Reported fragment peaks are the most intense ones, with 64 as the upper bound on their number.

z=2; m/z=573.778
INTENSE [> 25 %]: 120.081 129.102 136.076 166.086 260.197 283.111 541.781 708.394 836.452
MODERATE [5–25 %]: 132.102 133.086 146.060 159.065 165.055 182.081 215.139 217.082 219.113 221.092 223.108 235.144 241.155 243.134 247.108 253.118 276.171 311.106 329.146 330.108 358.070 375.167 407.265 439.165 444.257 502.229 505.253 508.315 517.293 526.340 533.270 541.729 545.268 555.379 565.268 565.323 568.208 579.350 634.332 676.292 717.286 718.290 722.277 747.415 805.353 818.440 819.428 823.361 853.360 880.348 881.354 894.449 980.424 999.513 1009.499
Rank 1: M[Oxidation]YQEATFKL (0.99)
Modified residues: oxidation on M1; Calculated mass: 1145.5427 Da; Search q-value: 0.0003; Organism: Homo sapiens
Fragment annotation:
| m/z | ion |
|---|---|
| 120.081 | immonium F |
| 132.102 | y1 |
| 136.076 | immonium Y |
| 247.108 | b2-CH4SO |
| 260.197 | y2 |
| 276.171 | FK internal |
| 283.111 | a2 |
| 311.106 | b2 |
| 329.146 | QEA internal |
| 375.167 | b3-CH4SO |
| 407.265 | y3 |
| 439.165 | b3 |
| 508.315 | y4 |
| 541.781 | p-CH4SO^2 |
| 565.268 | p-NH3^2 |
| 568.208 | b4 |
| 579.350 | y5 |
| 676.292 | b6-CH4SO |
| 708.394 | y6 |
| 722.277 | b6-H2O |
| 818.440 | y7-H2O |
| 819.428 | y7-NH3 |
| 823.361 | b7-CH4SO |
| 836.452 | y7 |
| 999.513 | y8 |

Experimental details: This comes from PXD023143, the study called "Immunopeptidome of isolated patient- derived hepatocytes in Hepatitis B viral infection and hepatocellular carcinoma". Derived from Homo sapiens. Sample conditions: extract: HLA-I bound peptides (immunoprecipitation). Digestion: none; peptides measured without protease treatment. Setup: Orbitrap Fusion Lumos, HCD.